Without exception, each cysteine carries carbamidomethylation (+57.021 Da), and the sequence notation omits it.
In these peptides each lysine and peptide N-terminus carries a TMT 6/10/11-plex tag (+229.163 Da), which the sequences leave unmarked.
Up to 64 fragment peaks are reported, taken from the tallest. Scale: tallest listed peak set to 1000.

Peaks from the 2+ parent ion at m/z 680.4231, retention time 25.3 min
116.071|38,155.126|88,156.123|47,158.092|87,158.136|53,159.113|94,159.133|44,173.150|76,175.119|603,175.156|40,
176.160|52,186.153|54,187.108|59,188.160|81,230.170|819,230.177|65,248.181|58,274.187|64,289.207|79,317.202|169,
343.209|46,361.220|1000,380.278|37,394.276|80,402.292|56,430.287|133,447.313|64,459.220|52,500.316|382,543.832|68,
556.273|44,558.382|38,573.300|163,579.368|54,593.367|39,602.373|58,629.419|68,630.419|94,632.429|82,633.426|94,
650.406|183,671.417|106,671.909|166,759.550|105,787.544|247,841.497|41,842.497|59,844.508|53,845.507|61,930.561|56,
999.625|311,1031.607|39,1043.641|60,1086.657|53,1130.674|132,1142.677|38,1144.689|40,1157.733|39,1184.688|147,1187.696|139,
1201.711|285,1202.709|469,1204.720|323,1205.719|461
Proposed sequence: SLKPDSVR - very strong
Calculated mass: 1358.8287 Da
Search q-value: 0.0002
Annotation: y(3) at 361.22, tag ion at 230.17, y(1) at 175.12, b(5)^2+ at 500.32, b(5) at 999.63, b(3) at 787.54, b(1) at 317.20, prec-NH3^2+ at 671.91, y(5) at 573.30, b(2) at 430.29, prec-H2O^2+ at 671.42, a(3) at 759.55, int(SV-CO) at 159.11, y(1)-NH3 at 158.09, a(1) at 289.21, b(6)^2+ at 543.83, y(2) at 274.19, y(7) at 1043.64, int(SV) at 187.11, a(2) at 402.29, y(6) at 930.56, b(6) at 1086.66, y(4)-NH3 at 459.22, y(3)-H2O at 343.21, y(5)-NH3 at 556.27, b(7)^2+ at 593.37

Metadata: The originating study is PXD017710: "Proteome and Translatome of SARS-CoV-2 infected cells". The origin of the sample is Homo sapiens. The sample: run type: fraction series; material: cells; fraction: 6. The proteins underwent trypsin digestion. Peptides were fragmented with HCD and the spectra were recorded on Q Exactive HF.